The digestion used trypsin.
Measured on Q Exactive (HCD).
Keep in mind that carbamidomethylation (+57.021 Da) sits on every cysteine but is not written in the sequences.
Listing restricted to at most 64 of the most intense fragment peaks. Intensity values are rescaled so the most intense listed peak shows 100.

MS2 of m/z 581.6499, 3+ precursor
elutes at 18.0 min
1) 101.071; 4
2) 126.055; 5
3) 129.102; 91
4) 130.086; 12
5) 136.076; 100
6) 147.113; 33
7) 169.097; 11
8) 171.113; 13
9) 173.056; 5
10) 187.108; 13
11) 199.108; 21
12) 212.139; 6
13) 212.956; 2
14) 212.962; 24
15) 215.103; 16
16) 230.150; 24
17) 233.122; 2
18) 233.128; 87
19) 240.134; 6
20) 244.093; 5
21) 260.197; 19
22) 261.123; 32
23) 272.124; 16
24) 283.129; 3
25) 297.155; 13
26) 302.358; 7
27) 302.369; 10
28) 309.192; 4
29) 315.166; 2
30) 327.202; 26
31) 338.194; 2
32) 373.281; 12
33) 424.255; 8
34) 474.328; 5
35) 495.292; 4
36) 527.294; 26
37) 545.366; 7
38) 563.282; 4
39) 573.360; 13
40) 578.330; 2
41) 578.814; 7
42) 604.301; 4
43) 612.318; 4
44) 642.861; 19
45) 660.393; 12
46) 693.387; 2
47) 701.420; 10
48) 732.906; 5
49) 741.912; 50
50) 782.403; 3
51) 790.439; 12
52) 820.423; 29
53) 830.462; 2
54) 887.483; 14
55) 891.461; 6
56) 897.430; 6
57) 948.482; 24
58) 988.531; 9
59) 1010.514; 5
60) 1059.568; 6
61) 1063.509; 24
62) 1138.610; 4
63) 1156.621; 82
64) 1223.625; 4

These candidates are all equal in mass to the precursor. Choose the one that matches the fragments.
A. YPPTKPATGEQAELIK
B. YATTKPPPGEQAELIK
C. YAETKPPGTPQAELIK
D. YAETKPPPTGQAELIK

A, i.e. YPPTKPATGEQAELIK.

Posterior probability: 99%
Peak labels: [(101.071, "imm. Q"), (129.102, "y1-H2O"), (130.086, "y1-NH3"), (136.076, "imm. Y"), (147.113, "y1"), (169.097, "internal PA"), (171.113, "internal PT-CO"), (199.108, "internal PT"), (212.139, "internal TK-H2O"), (230.150, "internal TK"), (233.128, "a2"), (260.197, "y2"), (261.123, "b2"), (309.192, "internal PTK-H2O"), (327.202, "internal PTK"), (373.281, "y3"), (424.255, "internal PPTK"), (495.292, "internal PTKPA"), (527.294, "y15³⁺"), (573.360, "y5"), (578.814, "y11²⁺"), (642.861, "y12²⁺"), (693.387, "y13²⁺"), (701.420, "y6"), (732.906, "y14-H2O²⁺"), (741.912, "y14²⁺"), (790.439, "y15²⁺"), (830.462, "y7"), (887.483, "y8"), (988.531, "y9"), (1059.568, "y10"), (1138.610, "y11-H2O"), (1156.621, "y11")]
Probable co-eluting peptide: VDGACDATIIK (2+), giving b2 215.103, b3 272.124, y4 474.328, y5 545.366, y6 660.393, y7 820.423, y8 891.461, y9 948.482, y10 1063.509